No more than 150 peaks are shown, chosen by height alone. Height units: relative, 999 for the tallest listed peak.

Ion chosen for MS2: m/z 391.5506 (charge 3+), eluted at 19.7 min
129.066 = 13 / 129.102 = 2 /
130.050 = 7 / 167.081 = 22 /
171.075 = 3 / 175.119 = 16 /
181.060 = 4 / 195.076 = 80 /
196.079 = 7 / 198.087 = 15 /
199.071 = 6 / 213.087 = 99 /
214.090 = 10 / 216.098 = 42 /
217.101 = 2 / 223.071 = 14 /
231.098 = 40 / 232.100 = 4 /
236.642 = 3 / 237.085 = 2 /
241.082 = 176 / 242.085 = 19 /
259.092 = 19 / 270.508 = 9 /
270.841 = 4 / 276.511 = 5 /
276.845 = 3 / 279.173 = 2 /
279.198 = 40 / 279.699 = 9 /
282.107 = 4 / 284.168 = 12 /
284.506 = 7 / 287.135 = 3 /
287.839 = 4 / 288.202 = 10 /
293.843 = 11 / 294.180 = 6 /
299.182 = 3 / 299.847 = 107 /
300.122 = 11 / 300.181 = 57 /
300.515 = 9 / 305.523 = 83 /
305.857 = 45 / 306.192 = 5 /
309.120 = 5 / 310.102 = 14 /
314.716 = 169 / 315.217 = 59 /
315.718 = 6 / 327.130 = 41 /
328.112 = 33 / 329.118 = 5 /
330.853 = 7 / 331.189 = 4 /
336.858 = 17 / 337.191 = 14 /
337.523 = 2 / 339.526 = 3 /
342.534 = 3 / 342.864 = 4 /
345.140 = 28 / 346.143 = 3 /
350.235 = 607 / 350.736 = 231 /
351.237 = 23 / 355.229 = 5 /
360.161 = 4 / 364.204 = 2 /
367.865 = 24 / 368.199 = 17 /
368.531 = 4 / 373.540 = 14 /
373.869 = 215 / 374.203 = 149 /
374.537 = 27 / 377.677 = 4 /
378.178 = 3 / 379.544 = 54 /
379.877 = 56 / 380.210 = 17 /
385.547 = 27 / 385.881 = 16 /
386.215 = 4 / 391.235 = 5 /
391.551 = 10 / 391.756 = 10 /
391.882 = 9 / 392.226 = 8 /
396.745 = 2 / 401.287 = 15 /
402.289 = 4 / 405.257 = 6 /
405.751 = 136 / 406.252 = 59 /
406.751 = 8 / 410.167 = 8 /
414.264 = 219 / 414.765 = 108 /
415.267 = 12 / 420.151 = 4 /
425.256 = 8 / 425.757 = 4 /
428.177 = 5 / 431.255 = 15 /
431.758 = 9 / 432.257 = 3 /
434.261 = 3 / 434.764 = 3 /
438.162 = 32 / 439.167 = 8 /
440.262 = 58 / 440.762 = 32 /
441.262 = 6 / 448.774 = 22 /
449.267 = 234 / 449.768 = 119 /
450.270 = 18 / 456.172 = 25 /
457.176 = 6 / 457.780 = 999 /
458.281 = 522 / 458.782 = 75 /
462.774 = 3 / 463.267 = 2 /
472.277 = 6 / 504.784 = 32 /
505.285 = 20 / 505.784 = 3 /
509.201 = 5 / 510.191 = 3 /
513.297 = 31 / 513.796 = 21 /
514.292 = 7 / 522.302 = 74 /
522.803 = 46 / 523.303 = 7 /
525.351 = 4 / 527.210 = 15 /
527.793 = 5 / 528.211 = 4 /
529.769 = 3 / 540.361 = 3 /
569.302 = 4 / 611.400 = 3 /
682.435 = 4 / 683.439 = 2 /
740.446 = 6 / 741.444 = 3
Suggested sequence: EESQAARIIR (confident)
Modified residues: none; Monoisotopic mass: 1171.6309 Da; Precursor error: -0.8 ppm; Matched intensity: 75%; Backbone bonds with an ion: 9 of 9; Residues whose order the peaks leave open: none
Marked peaks: 175.119 -> y1; 198.087 -> internal SQ-H2O; 216.098 -> internal SQ; 217.101 -> internal SQ 13C; 231.098 -> a2; 232.100 -> a2 13C; 241.082 -> b2-H2O; 242.085 -> b2-H2O 13C; 259.092 -> b2; 276.511 -> y7^3+; 276.845 -> y7^3+ 13C; 279.198 -> y4^2+; 279.699 -> y4^2+ 13C; 287.135 -> internal SQA; 288.202 -> y2; 299.182 -> internal AAR; 305.523 -> y8^3+; 305.857 -> y8^3+ 13C; 306.192 -> y8^3+ 13C2; 314.716 -> y5^2+; 315.217 -> y5^2+ 13C; 315.718 -> y5^2+ 13C2; 327.130 -> internal ESQ-H2O; 328.112 -> b3-H2O; 329.118 -> b3-H2O 13C; 345.140 -> internal ESQ; 346.143 -> internal ESQ 13C; 350.235 -> y6^2+; 350.736 -> y6^2+ 13C; 351.237 -> y6^2+ 13C2; 377.677 -> b7-H2O^2+; 378.178 -> b7-H2O^2+ 13C; 385.547 -> precursor-H2O^3+; 385.881 -> precursor-H2O^3+ 13C; 386.215 -> precursor-H2O^3+ 13C2; 391.551 -> precursor^3+; 391.882 -> precursor^3+ 13C; 401.287 -> y3; 402.289 -> y3 13C; 405.751 -> y7-NH3^2+; 406.252 -> y7-NH3^2+ 13C; 406.751 -> y7-NH3^2+ 13C2; 414.264 -> y7^2+; 414.765 -> y7^2+ 13C; 415.267 -> y7^2+ 13C2; 448.774 -> y8-H2O^2+; 449.267 -> y8-NH3^2+; 449.768 -> y8-NH3^2+ 13C; 450.270 -> y8-NH3^2+ 13C2; 456.172 -> b4-H2O; 457.176 -> b4-H2O 13C; 457.780 -> y8^2+; 458.281 -> y8^2+ 13C; 458.782 -> y8^2+ 13C2; 513.297 -> y9-H2O^2+; 513.796 -> y9-H2O^2+ 13C; 522.302 -> y9^2+; 522.803 -> y9^2+ 13C; 523.303 -> y9^2+ 13C2; 527.210 -> b5-H2O; 528.211 -> b5-H2O 13C; 540.361 -> y4-NH3; 611.400 -> y5-NH3; 682.435 -> y6-NH3; 683.439 -> y6-NH3 13C

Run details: Recorded for this sample: run type: standard. Peptide fragmentation: HCD. Origin: chemical peptide synthesis.